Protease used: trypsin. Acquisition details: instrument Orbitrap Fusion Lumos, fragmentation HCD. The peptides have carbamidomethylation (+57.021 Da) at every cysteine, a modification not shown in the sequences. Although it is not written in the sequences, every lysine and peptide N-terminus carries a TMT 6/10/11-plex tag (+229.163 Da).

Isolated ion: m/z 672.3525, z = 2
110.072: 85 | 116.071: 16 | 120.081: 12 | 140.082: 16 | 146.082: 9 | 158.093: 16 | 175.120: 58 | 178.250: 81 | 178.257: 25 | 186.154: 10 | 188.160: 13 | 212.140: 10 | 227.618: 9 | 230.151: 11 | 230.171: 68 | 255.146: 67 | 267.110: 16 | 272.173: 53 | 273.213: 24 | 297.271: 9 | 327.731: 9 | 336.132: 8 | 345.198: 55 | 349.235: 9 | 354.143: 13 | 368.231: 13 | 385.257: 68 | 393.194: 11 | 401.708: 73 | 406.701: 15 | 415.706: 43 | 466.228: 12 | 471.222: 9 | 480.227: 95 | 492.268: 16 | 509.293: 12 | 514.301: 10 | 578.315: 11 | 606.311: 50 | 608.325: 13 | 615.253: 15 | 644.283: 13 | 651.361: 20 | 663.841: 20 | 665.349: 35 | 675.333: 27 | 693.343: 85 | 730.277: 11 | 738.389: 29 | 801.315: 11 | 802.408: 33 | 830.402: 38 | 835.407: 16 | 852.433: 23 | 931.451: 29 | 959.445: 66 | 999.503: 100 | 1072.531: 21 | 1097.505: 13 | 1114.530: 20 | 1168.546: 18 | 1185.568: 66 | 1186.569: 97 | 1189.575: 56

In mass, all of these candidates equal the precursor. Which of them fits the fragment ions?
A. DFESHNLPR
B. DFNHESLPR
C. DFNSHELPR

C.

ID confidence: 99%
Peak identities:
y1 175.120
y2 272.173
y3 385.257
y4 514.301
y5 651.361
y6 738.389
y7 852.433
y8 999.503
b1 345.198
b2 492.268
b3 606.311
b4 693.343
b5 830.402
b5 2+ 415.706
b6 959.445
b6 2+ 480.227
b7 1072.531
y1-NH3 158.093
y2-NH3 255.146
y3-NH3 368.231
y7-NH3 835.407
b4-H2O 675.333
b5-H2O 2+ 406.701
b6-H2O 2+ 471.222
a3 578.315
a4 665.349
a5 802.408
a6 931.451
prec-NH3 2+ 663.841
int(HE) 267.110
int(SHE-H2O) 336.132
int(SHE) 354.143
immonium H 110.072
immonium F 120.081
whole tag 230.171